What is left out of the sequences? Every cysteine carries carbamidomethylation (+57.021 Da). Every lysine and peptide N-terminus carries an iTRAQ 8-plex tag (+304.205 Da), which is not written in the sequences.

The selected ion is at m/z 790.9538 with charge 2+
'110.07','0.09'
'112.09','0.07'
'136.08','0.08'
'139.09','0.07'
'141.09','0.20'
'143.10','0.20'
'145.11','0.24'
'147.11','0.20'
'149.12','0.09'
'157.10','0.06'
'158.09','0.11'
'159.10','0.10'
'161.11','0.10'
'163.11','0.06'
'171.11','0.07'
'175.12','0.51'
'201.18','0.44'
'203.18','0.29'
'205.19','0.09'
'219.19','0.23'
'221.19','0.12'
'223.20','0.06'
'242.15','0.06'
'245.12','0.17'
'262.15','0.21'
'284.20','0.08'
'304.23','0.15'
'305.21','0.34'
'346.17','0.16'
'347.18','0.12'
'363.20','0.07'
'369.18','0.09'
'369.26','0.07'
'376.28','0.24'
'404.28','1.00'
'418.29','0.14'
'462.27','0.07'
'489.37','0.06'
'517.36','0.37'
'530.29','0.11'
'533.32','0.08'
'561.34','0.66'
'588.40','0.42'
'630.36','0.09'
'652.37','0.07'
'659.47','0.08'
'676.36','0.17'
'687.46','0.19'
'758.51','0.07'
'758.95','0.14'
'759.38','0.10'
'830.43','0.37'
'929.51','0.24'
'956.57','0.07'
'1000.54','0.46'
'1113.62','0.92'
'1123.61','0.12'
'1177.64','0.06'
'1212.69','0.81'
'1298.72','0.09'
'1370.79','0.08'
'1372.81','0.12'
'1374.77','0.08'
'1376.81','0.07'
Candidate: VLAVAM[+15.9949]DVVTSR (0.99)
Mods: oxidation on M6 | Chemical formula: C61[13C]7H121N18[15N]O21S | Precursor mass error: +1.3 ppm | From protein: Coatomer subunit beta (COPbeta, B7FZV8) | Taxon: Phaeodactylum tricornutum | Precursor neutral mass: 1579.893 Da
Annotation: imm R-NH3 at 112.09, y1-NH3 at 158.09, y1 at 175.12, int AVA at 242.15, y2-NH3 at 245.12, y2 at 262.15, int LAV at 284.20, y3-NH3 at 346.17, y3 at 363.20, a1 at 376.28, b1 at 404.28, y4 at 462.27, a2 at 489.37, b2 at 517.36, y5 at 561.34, b3 at 588.40, a4 at 659.47, y6 at 676.36, b4 at 687.46, b5 at 758.51, p-CH4SO^2+ at 758.95, y8-CH4SO at 830.43, y9-CH4SO at 929.51, b7-CH4SO at 956.57, y10-CH4SO at 1000.54, y11-CH4SO at 1113.62, y11 at 1177.64

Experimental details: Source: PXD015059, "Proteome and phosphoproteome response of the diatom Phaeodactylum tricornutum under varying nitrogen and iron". Sample: Phaeodactylum tricornutum. Sample conditions: material: cells. Cleavage enzyme: trypsin. The peptides were measured on LTQ Orbitrap Velos.